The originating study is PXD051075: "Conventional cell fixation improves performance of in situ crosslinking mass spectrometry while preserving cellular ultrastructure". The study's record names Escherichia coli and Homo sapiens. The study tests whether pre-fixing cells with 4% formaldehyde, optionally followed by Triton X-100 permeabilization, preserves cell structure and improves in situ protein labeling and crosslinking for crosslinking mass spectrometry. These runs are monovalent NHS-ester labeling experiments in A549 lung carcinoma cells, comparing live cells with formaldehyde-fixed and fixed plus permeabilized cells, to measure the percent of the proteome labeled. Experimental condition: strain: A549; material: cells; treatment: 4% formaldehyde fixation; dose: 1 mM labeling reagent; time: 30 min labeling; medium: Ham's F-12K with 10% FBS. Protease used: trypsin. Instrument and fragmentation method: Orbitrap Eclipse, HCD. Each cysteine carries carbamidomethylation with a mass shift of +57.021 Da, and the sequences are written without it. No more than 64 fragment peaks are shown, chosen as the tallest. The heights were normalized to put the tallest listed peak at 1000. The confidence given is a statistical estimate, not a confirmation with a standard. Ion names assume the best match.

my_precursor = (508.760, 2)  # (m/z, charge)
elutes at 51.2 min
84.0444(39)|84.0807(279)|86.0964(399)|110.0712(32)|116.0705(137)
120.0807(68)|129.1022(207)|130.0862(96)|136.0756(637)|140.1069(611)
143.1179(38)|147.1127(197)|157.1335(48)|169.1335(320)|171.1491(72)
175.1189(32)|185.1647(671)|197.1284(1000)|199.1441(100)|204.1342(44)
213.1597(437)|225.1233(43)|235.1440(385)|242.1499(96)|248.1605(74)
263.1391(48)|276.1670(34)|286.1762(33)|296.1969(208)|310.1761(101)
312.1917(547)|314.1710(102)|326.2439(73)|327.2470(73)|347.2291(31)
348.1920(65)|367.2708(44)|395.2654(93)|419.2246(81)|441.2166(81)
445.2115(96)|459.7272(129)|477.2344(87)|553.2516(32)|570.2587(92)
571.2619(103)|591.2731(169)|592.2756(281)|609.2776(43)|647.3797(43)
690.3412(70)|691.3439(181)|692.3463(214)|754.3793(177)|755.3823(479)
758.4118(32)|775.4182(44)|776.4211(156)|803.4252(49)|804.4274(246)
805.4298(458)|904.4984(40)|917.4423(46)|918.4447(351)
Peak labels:
84.0444,immonium E-18
84.0807,immonium K-17
129.1022,y1-18
130.0862,y1-17
136.0756,immonium Y
147.1127,y1
235.1440,a2
263.1391,b2
310.1761,y2
441.2166,y3
570.2587,y4
754.3793,y5
917.4423,y6
Top hit: VYK(prop)EMYK [medium]